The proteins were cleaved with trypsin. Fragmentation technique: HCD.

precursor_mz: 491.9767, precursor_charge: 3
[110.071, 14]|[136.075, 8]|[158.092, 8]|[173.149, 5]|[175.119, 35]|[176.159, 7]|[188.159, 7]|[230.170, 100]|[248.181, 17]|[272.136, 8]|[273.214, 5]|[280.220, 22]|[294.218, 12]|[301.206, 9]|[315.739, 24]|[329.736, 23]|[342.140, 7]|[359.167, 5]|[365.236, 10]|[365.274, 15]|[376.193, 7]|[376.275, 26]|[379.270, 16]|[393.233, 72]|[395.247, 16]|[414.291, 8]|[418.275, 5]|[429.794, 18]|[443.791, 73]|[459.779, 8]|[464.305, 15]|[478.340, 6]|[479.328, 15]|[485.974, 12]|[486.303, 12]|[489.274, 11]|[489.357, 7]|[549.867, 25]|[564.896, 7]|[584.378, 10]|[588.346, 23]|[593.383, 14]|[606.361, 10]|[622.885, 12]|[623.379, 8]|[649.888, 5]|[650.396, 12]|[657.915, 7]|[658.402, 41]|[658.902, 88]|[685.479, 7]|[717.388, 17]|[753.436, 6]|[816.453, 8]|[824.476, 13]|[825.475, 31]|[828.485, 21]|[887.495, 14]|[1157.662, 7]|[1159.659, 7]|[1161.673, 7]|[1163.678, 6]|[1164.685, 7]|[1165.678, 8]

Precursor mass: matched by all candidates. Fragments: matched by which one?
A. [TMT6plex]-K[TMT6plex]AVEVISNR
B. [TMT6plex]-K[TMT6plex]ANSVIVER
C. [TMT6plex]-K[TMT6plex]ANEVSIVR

Select A ([TMT6plex]-K[TMT6plex]AVEVISNR). Matched ions (b and y): 13 for A, 6 for B and 6 for C.

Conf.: very high
Marked peaks:
  175.119 y1 +R
  376.193 y3 +SN
  489.274 y4 +I
  588.346 y5 +V
  717.388 y6 +E
  816.453 y7 +V
  887.495 y8 +A
  294.218 b1^2 +[TMT6plex]-K[TMT6plex]
  329.736 b2^2 +A
  379.270 b3^2 +V
  443.791 b4^2 +E
  549.867 b6^2 +VI
  593.383 b7^2 +S
  158.092 y1-NH3
  272.136 y2-NH3
  359.167 y3-NH3
  584.378 b7-H2O^2
  485.974 precursor-H2O^3
  486.303 precursor-NH3^3
  230.170 intact tag